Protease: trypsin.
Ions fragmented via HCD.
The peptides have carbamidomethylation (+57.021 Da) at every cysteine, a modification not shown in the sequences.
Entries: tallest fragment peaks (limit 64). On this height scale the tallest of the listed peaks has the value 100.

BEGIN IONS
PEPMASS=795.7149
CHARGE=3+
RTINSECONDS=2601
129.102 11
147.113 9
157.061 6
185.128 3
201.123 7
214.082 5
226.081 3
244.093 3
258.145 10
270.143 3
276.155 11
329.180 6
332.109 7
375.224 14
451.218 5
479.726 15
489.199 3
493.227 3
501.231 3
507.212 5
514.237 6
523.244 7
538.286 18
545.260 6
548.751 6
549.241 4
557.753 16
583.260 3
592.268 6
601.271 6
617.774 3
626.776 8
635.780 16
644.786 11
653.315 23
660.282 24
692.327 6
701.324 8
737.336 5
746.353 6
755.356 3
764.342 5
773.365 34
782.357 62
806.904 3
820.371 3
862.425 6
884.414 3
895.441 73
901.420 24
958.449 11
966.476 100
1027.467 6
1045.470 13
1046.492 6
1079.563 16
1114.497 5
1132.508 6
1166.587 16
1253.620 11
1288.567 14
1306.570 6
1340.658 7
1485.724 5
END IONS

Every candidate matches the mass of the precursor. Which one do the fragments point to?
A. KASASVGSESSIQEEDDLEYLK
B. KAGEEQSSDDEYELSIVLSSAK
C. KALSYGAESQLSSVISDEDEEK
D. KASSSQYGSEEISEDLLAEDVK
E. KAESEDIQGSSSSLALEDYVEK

E = KAESEDIQGSSSSLALEDYVEK. Ion matches (b and y): 2 for A, 1 for B, 2 for C, 1 for D and 24 for E.

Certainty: 99%
Matched peaks: y8 at 966.476, y7 at 895.441, y6 at 782.357, b7 at 773.365, b8 at 901.420, b6 at 660.282, y5 at 653.315, y4 at 538.286, y10 at 1166.587, y9 at 1079.563, b11-H2O²⁺ at 557.753, b9²⁺ at 479.726, y3 at 375.224, b13-H2O at 1288.567, b10 at 1045.470, y2 at 276.155, y11 at 1253.620, b9 at 958.449, y1-H2O at 129.102, b13-H2O²⁺ at 644.786, y2-H2O at 258.145, y1 at 147.113, b14-H2O²⁺ at 701.324, int SL at 201.123, int SED at 332.109, b10²⁺ at 523.244, y12 at 1340.658, b13 at 1306.570, b11 at 1132.508, b12-H2O²⁺ at 601.271, b5 at 545.260, b10-H2O at 1027.467, b10-H2O²⁺ at 514.237, b3 at 329.180, b20-H2O²⁺ at 1046.492, b11-H2O at 1114.497, y6-H2O at 764.342, b8²⁺ at 451.218, b15-NH3²⁺ at 737.336, b7-H2O at 755.356, int LA at 185.128